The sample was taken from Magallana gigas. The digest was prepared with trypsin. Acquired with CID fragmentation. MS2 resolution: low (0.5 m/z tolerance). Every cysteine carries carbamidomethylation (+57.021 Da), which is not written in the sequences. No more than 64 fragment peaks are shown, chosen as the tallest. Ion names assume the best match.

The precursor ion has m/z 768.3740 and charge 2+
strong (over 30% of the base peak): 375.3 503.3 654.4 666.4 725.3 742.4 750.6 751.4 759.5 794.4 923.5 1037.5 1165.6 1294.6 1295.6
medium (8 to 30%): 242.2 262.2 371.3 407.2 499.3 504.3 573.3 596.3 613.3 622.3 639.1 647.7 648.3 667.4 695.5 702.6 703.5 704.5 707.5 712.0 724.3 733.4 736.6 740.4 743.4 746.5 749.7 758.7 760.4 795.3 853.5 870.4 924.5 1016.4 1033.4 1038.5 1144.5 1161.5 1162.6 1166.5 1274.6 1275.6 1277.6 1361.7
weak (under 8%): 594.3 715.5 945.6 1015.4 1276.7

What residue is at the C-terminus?
Arginine, i.e. R.

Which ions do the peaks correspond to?
1294.6 (y10), 759.5 (parent-H2O^2), 666.4 (y5), 1295.6 (y10 M+1), 503.3 (y4), 794.4 (y6), 1037.5 (y8), 375.3 (y3), 742.4 (b6), 923.5 (y7), 725.3 (b6-NH3), 1165.6 (y9), 262.2 (y2), 712.0 (y11^2), 1161.5 (b9), 1038.5 (y8 M+1), 1274.6 (b10), 667.4 (y5 M+1), 1033.4 (b8), 795.3 (y6 M+1), 1016.4 (b8-NH3), 242.2 (b2), 648.3 (y5-H2O or y10^2), 1166.5 (y9 M+1), 1144.5 (b9-NH3), 724.3 (b6-H2O), 596.3 (b5-NH3), 870.4 (b7), 1275.6 (b10 M+1), 504.3 (y4 M+1), 853.5 (b7-NH3), 499.3 (b4), 371.3 (b3), 613.3 (b5), 1361.7 (b11), 1162.6 (b9 M+1), 924.5 (y7 M+1), 1277.6 (y10-NH3), 743.4 (b6 M+1), 1015.4 (b8-H2O)

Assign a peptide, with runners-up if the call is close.
IQEQNEQYQLSR, probability 0.99

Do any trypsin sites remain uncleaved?
It has none.

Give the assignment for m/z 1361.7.
m/z 1361.7 represents b11, namely the first 11 residues (IQEQNEQYQLS), charge 1+.

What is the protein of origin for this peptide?
Golgin subfamily A member 1 (A0A8W8KV02), residues 163 to 174; it is shared, with other genes numbering 1.

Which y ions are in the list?
y2, y3, y4, y5, y6, y7, y8, y9, y10 and y11.